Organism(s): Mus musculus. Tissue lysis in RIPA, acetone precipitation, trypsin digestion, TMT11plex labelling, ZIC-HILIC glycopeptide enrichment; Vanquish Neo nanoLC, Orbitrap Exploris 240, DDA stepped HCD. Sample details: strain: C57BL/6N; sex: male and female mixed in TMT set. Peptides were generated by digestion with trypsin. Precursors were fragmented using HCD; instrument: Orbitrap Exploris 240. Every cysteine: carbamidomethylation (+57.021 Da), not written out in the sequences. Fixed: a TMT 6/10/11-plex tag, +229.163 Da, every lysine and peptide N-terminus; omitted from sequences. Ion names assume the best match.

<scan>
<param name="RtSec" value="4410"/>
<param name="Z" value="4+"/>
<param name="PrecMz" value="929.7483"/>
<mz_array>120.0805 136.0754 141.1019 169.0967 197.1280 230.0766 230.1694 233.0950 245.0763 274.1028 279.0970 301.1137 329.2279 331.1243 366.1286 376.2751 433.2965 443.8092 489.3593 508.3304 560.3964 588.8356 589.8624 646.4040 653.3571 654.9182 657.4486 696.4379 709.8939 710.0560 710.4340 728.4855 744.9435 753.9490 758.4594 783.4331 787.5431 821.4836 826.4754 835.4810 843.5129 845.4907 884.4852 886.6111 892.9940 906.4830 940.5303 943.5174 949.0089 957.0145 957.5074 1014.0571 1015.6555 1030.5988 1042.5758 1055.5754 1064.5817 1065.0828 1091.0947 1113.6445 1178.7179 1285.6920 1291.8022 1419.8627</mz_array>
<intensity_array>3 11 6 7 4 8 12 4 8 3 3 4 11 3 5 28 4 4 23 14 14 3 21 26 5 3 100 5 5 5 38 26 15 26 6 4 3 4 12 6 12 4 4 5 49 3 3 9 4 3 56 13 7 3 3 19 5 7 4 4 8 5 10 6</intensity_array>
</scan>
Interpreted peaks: 136.0754: imm. Y; 141.1019: int(AP-CO); 169.0967: int(AP); 230.0766: int(ND); 230.1694: tag ion; 233.0950: int(MT); 245.0763: int(DE); 274.1028: int(TGD); 279.0970: int(YD); 301.1137: int(NDA); 329.2279: y4^2+; 331.1243: int(TGDG); 366.1286: int(SYD); 376.2751: y1; 443.8092: b4^2+; 489.3593: y2; 508.3304: b5^2+; 560.3964: y3; 589.8624: b6^2+; 646.4040: b7^2+; 657.4486: y4; 710.4340: b8^2+; 728.4855: y5; 744.9435: b9-H2O^2+; 753.9490: b9^2+; 787.5431: b3; 835.4810: b10^2+; 843.5129: y6; 884.4852: b11-NH3^2+; 886.6111: b4; 892.9940: b11^2+; 940.5303: y7-NH3; 949.0089: b12-NH3^2+; 957.5074: b12^2+; 1014.0571: b13^2+; 1015.6555: b5; 1055.5754: b14-H2O^2+; 1064.5817: b14^2+; 1065.0828: b14^2+ isotope; 1091.0947: b15-H2O^2+; 1113.6445: y9; 1178.7179: b6; 1285.6920: y11; 1291.8022: b7; 1419.8627: b8
Best hit: SKIVEYLQSYDEITAMTGDGVNDAPALK
Confidence: 99%
Elemental formula: C156[13C]12H270N35[15N]3O53S | Precursor mass error: +0.2 ppm | Backbone bonds with an ion: 20 of 27 | Source protein: Sarcoplasmic/endoplasmic reticulum calcium ATPase 1 (Atp2a1, Q8R429) | Species: Mus musculus | Order not fixed by the main ion series: S1-I3, A15-T17, G18-D19, G20-N22